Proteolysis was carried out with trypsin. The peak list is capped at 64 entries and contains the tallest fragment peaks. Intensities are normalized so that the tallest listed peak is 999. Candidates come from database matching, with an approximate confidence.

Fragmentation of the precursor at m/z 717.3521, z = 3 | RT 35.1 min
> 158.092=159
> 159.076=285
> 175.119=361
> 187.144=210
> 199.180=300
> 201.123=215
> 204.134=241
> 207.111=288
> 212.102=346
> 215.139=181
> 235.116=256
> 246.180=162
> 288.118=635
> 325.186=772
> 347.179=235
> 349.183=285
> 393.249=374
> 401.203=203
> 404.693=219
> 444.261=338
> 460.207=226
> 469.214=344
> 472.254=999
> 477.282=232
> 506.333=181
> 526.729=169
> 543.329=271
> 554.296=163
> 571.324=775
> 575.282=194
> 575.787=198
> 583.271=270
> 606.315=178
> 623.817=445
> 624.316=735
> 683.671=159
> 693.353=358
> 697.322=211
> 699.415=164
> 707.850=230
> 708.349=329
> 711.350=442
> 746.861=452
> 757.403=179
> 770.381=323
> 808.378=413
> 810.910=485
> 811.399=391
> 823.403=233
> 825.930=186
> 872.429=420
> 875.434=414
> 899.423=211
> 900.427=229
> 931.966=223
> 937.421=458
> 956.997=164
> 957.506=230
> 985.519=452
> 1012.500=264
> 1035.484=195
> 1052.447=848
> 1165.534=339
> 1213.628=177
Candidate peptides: {"TGELEKVDILDEDSEKSSR": "99%"}
Elemental formula: C88H148N24O38
Precursor error: -1.9 ppm
Bond coverage: 17 of 18
Neutral mass: 2149.034 Da
Residues the ladder does not order: none
Marked peaks: 158.092: y_1-NH3, 159.076: b_2, 175.119: y_1, 288.118: b_3, 347.179: y_6^2, 349.183: y_3, 401.203: b_4, 404.693: y_7^2, 460.207: y_8-H2O^2, 469.214: y_8^2, 477.282: y_4, 526.729: y_9^2, 583.271: y_10^2, 606.315: y_5, 683.671: y_18^3, 693.353: y_6, 697.322: y_12^2, 711.350: parent-H2O^3, 746.861: y_13^2, 757.403: b_7, 808.378: y_7, 810.910: y_14^2, 872.429: b_8, 875.434: y_15^2, 931.966: y_16^2, 937.421: y_8, 985.519: b_9, 1052.447: y_9, 1165.534: y_10, 1213.628: b_11